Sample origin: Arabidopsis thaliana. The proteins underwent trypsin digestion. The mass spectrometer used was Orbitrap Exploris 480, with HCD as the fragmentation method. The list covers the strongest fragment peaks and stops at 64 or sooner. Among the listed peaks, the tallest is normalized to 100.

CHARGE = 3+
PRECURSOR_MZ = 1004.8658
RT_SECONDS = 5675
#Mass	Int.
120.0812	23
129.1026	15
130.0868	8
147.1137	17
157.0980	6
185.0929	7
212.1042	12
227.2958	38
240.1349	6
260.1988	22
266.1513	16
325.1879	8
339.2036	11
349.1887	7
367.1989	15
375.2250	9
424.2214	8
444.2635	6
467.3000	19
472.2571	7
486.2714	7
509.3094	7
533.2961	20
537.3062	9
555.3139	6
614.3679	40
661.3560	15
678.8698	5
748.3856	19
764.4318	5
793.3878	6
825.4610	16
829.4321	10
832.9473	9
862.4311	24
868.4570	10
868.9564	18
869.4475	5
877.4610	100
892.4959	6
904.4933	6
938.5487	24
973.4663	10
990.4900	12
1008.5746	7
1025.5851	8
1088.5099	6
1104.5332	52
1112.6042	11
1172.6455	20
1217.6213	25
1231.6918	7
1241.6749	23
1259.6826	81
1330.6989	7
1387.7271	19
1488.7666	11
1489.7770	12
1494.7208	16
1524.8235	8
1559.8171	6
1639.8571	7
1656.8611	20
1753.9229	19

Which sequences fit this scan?
KPAAVFPNISFSPPATGLLNQNSGASADIK
ID confidence: secure, 99%

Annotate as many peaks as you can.
147.1137 [y1]; 260.1988 [y2]; 375.2250 [y3]; 533.2961 [y5]; 661.3560 [y7]; 748.3856 [y8]; 862.4311 [y9]; 990.4900 [y10]; 1104.5332 [y11]; 1217.6213 [y12]; 1330.6989 [y13]; 1387.7271 [y14]; 1488.7666 [y15]; 1559.8171 [y16]; 1656.8611 [y17]; 1753.9229 [y18]; 877.4610 [y18^2+]; 467.3000 [b5]; 614.3679 [b6]; 825.4610 [b8]; 938.5487 [b9]; 1025.5851 [b10]; 1172.6455 [b11]; 1259.6826 [b12]; 678.8698 [b13^2+]; 1524.8235 [b15]; 129.1026 [y1-H2O]; 130.0868 [y1-NH3]; 973.4663 [y10-NH3]; 868.4570 [y18-H2O^2+]; 868.9564 [y18-NH3^2+]; 1241.6749 [b12-H2O]; 832.9473 [b17-H2O^2+]; 1231.6918 [a12]; 157.0980 [internal-SP-CO]; 185.0929 [internal-SP]; 212.1042 [internal-PN]; 240.1349 [internal-PAA]; 266.1513 [internal-PPA]; 325.1879 [internal-PNI]; 339.2036 [internal-PAAV]; 367.1989 [internal-PPAT]; 424.2214 [internal-PPATG]; 472.2571 [internal-FPNI]; 486.2714 [internal-PAAVF]; 537.3062 [internal-PPATGL]; 120.0812 [F immonium]; 1489.7770 [y15 isotope]

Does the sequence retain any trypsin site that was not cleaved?
Count: 0.

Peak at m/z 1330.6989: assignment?
m/z 1330.6989 = y13; the last 13 residues (LLNQNSGASADIK), charge 1+.

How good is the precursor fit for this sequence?
The calculated m/z equals 1004.8645; accordingly, the error equals +1.3 ppm.